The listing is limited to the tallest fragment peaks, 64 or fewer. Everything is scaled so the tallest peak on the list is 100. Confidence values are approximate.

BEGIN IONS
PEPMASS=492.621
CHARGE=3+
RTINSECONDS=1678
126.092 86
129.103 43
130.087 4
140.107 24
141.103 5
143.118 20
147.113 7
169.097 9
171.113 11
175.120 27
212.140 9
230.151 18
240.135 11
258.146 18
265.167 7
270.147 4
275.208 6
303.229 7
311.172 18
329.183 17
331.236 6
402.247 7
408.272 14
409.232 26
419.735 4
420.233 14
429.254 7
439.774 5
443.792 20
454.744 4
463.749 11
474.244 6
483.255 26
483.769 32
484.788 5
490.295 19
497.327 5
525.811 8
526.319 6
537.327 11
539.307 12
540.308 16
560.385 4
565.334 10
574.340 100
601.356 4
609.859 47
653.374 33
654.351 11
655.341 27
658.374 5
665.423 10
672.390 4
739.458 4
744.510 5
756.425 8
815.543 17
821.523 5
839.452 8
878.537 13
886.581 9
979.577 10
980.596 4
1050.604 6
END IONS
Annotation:
574.340 → y11++
609.859 → y12++
653.374 → y13++
655.341 → b7+
175.120 → y1+
409.232 → y3+
483.255 → int(PATGGV)
143.118 → a1+
490.295 → y9++
258.146 → b2+
230.151 → a2+
311.172 → b3-H2O+
329.183 → b3+
878.537 → y8+
171.113 → b1+
537.327 → y4+
240.135 → b2-H2O+
979.577 → y9+
665.423 → y5+
565.334 → y11-H2O++
169.097 → int(AP)
525.811 → y10++
141.103 → int(AP-CO)
439.774 → y8++
270.147 → int(PAT)
Candidate sequences:
1) [Acetyl]-KSAPATGGVKKPHR (prob. 80%)
2) K[Acetyl]SAPATGGVKKPHR (prob. 5%)

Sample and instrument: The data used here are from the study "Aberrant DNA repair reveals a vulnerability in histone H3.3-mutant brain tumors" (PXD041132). This one is from Homo sapiens. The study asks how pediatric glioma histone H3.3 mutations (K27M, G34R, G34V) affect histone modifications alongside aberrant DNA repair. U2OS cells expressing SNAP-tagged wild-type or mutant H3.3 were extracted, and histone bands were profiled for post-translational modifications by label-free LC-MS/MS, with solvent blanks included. Conditions of this sample: strain: U2OS; material: cells (histone gel bands from total extract). Digest: trypsin. Instrument used: Q Exactive HF. Fragmentation used: HCD.